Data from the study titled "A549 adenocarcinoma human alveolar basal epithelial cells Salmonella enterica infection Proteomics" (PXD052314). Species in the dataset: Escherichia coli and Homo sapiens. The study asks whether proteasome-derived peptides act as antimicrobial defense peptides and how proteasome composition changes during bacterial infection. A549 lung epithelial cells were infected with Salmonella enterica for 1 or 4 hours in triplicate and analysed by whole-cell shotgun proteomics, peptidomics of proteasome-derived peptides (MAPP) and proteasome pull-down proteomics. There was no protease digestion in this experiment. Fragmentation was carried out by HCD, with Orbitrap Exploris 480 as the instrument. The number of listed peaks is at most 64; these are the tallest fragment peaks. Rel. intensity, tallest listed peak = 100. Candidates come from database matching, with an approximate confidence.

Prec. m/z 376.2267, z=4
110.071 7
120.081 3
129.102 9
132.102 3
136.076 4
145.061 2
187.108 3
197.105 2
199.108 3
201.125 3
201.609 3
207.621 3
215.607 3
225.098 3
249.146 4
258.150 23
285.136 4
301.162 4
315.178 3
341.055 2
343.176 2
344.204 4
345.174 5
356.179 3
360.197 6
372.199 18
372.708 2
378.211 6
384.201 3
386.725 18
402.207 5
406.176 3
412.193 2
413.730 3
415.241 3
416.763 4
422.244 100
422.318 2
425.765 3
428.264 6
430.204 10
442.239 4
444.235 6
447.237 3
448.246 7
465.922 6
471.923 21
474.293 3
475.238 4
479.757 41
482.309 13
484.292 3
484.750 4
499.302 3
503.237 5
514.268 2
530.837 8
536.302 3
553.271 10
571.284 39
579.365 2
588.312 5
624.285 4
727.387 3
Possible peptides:
#1 KDTPPPRLIKSHL (confidence 90%)
PTMs: none
Precursor mass error: +0.0 ppm
Explained intensity: 9%
Bond coverage: 6 of 12
Species: Homo sapiens
Measured neutral mass: 1500.878 Da
Order not shown by the fragments: D2-T3, P6-I9, K10-H12
Fragment assignments: 110.071: imm H, 132.102: y1, 344.204: y12^4, 345.174: b3, 482.309: y8^2, 484.292: y4, 530.837: y9^2, 579.365: y10^2
Probable second peptide in the scan: SGREIDVRIDRNA [z=4] - 145.061: b2, 301.162: b3, 360.197: y3, 430.204: b4, 588.312: y5